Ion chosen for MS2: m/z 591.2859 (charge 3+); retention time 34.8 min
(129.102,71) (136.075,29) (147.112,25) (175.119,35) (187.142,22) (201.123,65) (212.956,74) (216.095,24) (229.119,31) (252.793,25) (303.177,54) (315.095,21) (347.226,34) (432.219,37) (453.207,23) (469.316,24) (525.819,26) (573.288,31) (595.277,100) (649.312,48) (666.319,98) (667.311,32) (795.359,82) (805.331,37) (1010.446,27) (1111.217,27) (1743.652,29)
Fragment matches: 175.12 [y1], 303.18 [y2], 432.22 [y3], 595.28 [y4], 666.32 [y5], 795.36 [y6], 1010.45 [y8], 229.12 [b2], 649.31 [b5], 453.21 [y7-H2O(2+)], 201.12 [a2], 216.10 [int SQ], 136.08 [imm(Y)]
Likeliest peptide: VEKYEISQEAYEQR
Confidence in the match: 0.99
Calculated mass: 1770.8424 Da; Precursor error: -3.7 ppm; Matched intensity: 58%; Backbone bonds with an ion: 9 of 13; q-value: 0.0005; Organism: Bos taurus; Observed mass: 1770.836 Da

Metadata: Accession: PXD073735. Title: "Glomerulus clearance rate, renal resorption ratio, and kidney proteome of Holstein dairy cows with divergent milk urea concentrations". The sample under study is from Bos taurus. Experimental condition: strain: German Holstein; material: kidney cortex and medulla; medium: total mixed ration, 15% crude protein. Enzyme used for proteolysis: trypsin. The spectra were recorded on Q Exactive HF.